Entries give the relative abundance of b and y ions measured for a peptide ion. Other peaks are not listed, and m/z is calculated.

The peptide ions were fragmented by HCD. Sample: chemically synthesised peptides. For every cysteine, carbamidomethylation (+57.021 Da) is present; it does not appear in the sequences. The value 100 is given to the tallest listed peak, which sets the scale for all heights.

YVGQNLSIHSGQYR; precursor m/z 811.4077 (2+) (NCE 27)
175.119 8 y1
263.139 13 b2
338.182 5 y2
448.219 6 b4
523.262 7 y4
562.262 7 b5
587.802 9 y10(2+)
610.294 33 y5
651.831 7 y11(2+)
675.346 8 b6
680.342 100 y12(2+)
729.876 18 y13(2+)
747.353 47 y6
860.437 21 y7
947.469 50 y8
1012.521 13 b9
1060.553 21 y9
1174.596 25 y10
1359.676 26 y12

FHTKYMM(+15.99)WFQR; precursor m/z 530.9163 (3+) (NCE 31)
175.119 23 y1
285.135 100 b2
303.178 20 y2
386.182 5 b3
450.246 66 y3
603.283 21 y8(2+)
636.325 91 y4
653.807 58 y9(2+)
677.341 3 b5
722.337 9 y10(2+)
783.361 25 y5
808.381 4 b6
914.401 17 y6
1077.464 38 y7

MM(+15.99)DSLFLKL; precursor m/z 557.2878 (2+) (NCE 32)
132.102 15 y1
260.197 100 y2
279.083 32 b2
373.281 30 y3
394.110 23 b3
481.142 14 b4
491.768 8 y8(2+)
520.349 24 y4
594.226 17 b5
633.433 12 y5
720.465 17 y6
741.295 19 b6
835.492 76 y7
854.379 8 b7
982.528 48 y8

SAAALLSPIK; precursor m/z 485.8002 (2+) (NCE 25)
147.113 9 y1
159.076 60 b2
230.114 62 b3
260.197 3 y2
301.151 49 b4
335.729 13 y6(2+)
357.250 32 y3
371.247 3 y7(2+)
406.766 10 y8(2+)
414.235 30 b5
444.282 66 y4
527.319 9 b6
557.366 100 y5
614.351 3 b7
670.450 83 y6
741.487 70 y7
812.524 77 y8
824.488 2 b9
883.561 2 y9

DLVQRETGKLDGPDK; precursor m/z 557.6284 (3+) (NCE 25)
147.113 22 y1
229.118 56 b2
328.187 11 b3
415.224 6 y8(2+)
416.214 44 y4
465.748 28 y9(2+)
514.280 6 b9(2+)
531.241 17 y5
570.822 17 b10(2+)
608.320 6 y11(2+)
628.336 56 b11(2+)
644.325 22 y6
672.349 50 y12(2+)
721.884 100 y13(2+)
741.389 11 b6
762.886 39 b14(2+)
772.420 11 y7